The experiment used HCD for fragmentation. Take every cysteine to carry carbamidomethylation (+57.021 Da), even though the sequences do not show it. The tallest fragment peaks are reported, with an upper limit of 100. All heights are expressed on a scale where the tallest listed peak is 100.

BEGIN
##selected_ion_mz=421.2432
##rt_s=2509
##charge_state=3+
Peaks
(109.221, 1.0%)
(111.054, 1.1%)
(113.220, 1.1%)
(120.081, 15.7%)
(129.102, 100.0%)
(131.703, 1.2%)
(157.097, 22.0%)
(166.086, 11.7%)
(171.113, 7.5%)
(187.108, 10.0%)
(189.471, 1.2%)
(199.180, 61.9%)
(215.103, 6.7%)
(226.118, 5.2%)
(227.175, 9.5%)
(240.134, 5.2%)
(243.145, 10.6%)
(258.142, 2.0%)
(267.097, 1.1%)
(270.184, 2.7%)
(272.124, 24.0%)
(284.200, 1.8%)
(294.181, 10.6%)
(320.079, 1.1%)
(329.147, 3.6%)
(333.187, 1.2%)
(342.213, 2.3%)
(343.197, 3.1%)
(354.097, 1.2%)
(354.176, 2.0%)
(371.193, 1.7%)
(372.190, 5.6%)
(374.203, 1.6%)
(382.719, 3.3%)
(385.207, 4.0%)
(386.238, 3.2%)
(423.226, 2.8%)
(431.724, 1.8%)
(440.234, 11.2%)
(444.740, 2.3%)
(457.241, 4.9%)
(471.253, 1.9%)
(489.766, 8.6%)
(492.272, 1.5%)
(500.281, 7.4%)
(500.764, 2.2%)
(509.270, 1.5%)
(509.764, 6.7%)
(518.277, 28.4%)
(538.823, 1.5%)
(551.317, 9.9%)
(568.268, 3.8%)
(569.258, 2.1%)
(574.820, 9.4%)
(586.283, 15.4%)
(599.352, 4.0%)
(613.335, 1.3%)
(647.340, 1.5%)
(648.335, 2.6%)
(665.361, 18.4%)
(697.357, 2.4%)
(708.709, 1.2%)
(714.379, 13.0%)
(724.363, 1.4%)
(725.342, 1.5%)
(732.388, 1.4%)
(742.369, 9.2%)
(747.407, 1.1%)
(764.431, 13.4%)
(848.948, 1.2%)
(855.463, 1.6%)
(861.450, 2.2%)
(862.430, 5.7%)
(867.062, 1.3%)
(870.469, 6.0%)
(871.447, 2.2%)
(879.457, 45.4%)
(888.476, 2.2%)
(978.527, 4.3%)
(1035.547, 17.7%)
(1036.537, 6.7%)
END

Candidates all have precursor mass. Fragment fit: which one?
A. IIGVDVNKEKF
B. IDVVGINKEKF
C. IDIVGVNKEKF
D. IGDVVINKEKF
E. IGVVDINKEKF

A fits best.

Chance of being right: 0.99
Fragment matches: imm F (120.081) | GV-CO internal (129.102) | GV internal (157.097) | y1 (166.086) | IG internal (171.113) | VD-CO internal (187.108) | a2 (199.180) | VD internal (215.103) | b2 (227.175) | NK internal (243.145) | IGV internal (270.184) | GVD internal (272.124) | b3 (284.200) | y2 (294.181) | DVN internal (329.147) | y5(2+) (333.187) | VNK internal (342.213) | NKE-H2O internal (354.176) | GVDV internal (371.193) | NKE internal (372.190) | y6-NH3(2+) (374.203) | y6(2+) (382.719) | IGVD internal (385.207) | KEK internal (386.238) | y3 (423.226) | y7-NH3(2+) (431.724) | y7(2+) (440.234) | DVNK internal (457.241) | VNKE internal (471.253) | y8(2+) (489.766) | NKEK internal (500.281) | y9-H2O(2+) (509.270) | y9-NH3(2+) (509.764) | y9(2+) (518.277) | y4 (551.317) | y10(2+) (574.820) | y5-NH3 (648.335) | y5 (665.361) | y6-NH3 (747.407) | y6 (764.431) | y7-H2O (861.450) | y7-NH3 (862.430) | y7 (879.457) | y8 (978.527) | y9 (1035.547)